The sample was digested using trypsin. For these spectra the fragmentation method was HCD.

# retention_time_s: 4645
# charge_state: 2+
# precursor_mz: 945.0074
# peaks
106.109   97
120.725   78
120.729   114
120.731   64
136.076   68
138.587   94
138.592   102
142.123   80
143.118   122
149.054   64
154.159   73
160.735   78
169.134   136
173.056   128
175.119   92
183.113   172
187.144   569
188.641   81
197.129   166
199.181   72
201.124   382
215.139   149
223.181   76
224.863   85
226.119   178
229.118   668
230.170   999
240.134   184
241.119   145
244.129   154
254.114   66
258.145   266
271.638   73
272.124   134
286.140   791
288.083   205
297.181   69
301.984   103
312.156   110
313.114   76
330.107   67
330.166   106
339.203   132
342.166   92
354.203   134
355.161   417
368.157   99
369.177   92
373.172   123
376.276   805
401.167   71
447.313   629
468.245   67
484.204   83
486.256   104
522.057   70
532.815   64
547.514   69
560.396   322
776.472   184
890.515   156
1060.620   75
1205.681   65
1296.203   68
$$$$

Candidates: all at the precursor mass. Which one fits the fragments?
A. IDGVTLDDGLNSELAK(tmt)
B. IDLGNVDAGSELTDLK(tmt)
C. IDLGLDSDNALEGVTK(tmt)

IDGVTLDDGLNSELAK(tmt), labeled A. How many b and y ions match? 9 for A, 2 for B and 3 for C.

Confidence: very strong
Explained peaks: [(201.12, "a(2)+"), (229.12, "b(2)+"), (230.17, "intact tag"), (258.15, "a(3)+"), (272.12, "int(DGV)"), (286.14, "b(3)+"), (288.08, "int(DDG)"), (312.16, "int(TLD-H2O)"), (330.17, "int(TLD)"), (373.17, "int(DGVT)"), (376.28, "y(1)+"), (401.17, "int(LDDG)"), (447.31, "y(2)+"), (468.25, "b(5)-H2O+"), (486.26, "b(5)+"), (560.40, "y(3)+"), (776.47, "y(5)+"), (890.52, "y(6)+"), (1060.62, "y(8)+")]